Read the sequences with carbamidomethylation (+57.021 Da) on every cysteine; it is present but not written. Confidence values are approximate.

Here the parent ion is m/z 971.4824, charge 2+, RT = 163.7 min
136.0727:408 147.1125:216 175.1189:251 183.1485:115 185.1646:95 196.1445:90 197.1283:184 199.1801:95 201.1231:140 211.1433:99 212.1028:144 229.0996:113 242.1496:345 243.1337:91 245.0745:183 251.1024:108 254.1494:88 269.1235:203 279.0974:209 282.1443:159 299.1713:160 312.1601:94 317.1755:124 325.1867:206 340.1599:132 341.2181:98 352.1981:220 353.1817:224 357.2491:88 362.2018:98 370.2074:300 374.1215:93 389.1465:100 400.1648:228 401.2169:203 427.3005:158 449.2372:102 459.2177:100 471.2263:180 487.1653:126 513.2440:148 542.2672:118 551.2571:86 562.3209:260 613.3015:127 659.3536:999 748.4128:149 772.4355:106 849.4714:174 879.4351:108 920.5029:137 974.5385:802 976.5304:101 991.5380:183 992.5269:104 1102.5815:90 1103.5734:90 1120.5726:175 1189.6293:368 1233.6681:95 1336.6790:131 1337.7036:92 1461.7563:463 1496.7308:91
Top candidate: QFGLCFSQPGLASNFIR
Reliability: very likely, 90%
Mods: only the fixed ones
Formula: C88H132N24O24S
Intensity explained: 15%
Cleavages seen: 6 of 16
Protein: Protein phosphatase 1 binding protein, putative (A0A3Q0KQ98)
Protein positions: 547-563
Protein's organism: Schistosoma mansoni
Neutral mass: 1940.950 Da
Matched peaks: 175.1189 (y1); 974.5385 (y9); 1102.5815 (y10); 1189.6293 (y11); 1336.6790 (y12); 1496.7308 (y13)

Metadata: Source species: Schistosoma mansoni. Experimental condition: material: male head; time: adult, 45 days after mouse infection; sex: male. Digestion protease: trypsin.